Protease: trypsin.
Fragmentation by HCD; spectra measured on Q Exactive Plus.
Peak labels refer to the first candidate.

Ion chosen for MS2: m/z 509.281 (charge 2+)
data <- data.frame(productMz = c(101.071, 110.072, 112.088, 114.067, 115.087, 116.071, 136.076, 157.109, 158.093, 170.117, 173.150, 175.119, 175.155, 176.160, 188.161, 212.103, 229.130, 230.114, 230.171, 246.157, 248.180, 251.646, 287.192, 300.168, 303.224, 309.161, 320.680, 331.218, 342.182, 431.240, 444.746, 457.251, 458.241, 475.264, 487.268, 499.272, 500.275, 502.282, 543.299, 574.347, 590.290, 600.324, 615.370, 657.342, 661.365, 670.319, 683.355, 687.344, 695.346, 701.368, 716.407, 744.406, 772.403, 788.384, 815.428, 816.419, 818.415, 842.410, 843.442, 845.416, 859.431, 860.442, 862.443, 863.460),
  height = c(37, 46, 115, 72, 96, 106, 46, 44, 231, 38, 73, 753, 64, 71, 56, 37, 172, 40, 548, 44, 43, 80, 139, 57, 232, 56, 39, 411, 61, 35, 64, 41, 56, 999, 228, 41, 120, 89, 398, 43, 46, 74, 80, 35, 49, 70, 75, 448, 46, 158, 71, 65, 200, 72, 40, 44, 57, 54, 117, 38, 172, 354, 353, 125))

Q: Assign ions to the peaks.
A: 175.12 is y1 +R | 246.16 is y2 +A | 475.26 is y5 +GTA | 590.29 is y6 +N[Deamidated] | 687.34 is y7 +P | 331.22 is b1 +[TMT6plex]-T | 543.30 is b3 +PN[Deamidated] | 600.32 is b4 +G | 701.37 is b5 +T | 772.40 is b6 +A | 843.44 is b7 +A | 157.11 is y1-H2O | 158.09 is y1-NH3 | 229.13 is y2-NH3 | 300.17 is y3-NH3 | 457.25 is y5-H2O | 458.24 is y5-NH3 | 670.32 is y7-NH3 | 683.36 is b5-H2O | 303.22 is a1 | 744.41 is a6 | 500.28 is precursor-H2O^2 | 212.10 is internal GTA-H2O | 230.11 is internal GTA | 112.09 is Imm-R-NH3 | 230.17 is tag ion

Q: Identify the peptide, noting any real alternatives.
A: [TMT6plex]-TPN[Deamidated]GTAAR 99%

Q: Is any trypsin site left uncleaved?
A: No.

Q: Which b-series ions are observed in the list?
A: b1, b3, b4, b5, b6 and b7.